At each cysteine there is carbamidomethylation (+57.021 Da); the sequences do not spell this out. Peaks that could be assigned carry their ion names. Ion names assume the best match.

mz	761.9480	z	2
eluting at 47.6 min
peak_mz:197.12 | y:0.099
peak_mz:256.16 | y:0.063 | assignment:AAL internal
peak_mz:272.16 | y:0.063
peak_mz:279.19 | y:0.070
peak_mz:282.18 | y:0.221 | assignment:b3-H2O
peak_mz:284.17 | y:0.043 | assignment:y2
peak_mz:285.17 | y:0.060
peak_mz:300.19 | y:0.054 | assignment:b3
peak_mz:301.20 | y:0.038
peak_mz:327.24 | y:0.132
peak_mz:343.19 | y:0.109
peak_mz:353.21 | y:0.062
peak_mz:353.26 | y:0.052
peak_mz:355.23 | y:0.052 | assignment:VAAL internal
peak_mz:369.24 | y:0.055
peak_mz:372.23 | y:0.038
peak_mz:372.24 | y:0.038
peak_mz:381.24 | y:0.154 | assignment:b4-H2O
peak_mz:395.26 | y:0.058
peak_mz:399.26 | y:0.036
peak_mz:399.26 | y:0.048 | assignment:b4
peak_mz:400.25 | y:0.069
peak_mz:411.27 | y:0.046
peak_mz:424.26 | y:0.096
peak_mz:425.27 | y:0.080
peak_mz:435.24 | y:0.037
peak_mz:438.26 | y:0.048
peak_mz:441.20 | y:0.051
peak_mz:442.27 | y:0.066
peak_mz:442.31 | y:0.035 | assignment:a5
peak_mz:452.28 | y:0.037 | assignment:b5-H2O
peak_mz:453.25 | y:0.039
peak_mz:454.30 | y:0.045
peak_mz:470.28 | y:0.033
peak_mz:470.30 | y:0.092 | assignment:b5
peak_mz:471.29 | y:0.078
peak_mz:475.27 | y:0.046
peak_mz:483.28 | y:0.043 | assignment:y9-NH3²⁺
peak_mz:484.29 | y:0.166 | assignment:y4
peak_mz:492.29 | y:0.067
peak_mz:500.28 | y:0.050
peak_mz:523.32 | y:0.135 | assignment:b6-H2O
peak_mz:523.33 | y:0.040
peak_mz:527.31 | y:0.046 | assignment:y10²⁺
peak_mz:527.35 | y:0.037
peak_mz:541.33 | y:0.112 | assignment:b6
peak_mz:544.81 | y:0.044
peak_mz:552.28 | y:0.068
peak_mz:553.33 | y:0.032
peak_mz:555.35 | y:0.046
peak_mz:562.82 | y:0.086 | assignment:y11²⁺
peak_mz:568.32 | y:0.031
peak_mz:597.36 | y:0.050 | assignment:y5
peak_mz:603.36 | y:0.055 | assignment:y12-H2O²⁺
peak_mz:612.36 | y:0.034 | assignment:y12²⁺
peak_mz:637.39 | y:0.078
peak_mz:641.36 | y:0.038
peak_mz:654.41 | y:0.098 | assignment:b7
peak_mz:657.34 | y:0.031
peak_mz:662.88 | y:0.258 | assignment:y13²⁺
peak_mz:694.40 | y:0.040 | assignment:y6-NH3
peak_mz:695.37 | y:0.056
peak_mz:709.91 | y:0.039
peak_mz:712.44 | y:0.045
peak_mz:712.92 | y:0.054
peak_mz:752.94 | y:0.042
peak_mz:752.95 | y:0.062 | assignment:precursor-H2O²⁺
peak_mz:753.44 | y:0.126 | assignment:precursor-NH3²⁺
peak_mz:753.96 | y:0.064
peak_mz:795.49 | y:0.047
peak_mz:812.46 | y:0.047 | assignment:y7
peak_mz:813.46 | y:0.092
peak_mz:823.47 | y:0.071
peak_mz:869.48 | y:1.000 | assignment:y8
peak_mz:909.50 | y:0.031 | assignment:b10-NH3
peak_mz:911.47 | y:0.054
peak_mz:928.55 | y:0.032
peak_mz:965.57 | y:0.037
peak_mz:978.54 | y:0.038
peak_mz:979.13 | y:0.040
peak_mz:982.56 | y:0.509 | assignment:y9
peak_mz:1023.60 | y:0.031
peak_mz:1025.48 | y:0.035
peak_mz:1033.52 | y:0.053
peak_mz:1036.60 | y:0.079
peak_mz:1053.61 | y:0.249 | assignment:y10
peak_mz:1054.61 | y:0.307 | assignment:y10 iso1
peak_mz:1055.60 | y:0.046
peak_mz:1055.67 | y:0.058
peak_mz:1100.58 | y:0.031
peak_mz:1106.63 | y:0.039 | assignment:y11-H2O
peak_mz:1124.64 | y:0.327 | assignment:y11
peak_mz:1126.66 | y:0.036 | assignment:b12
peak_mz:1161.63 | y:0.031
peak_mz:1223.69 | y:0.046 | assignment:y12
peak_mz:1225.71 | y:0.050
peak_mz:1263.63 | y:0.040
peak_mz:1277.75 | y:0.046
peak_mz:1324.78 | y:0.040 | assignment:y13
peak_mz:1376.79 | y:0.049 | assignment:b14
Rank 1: VVTVAALGTNISIHK, probability 99%
Mods: none
Calculated mass: 1521.8879 Da
Error: -4.2 ppm
Bonds covered: 12 of 14
Species: Homo sapiens
Measured neutral mass: 1521.881 Da

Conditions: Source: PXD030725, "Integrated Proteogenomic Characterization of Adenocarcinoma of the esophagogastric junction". Sample source (organism): Homo sapiens. Recorded for this sample: material: esophagogastric junction tissue. Cleaved with trypsin. Measured on autoflex.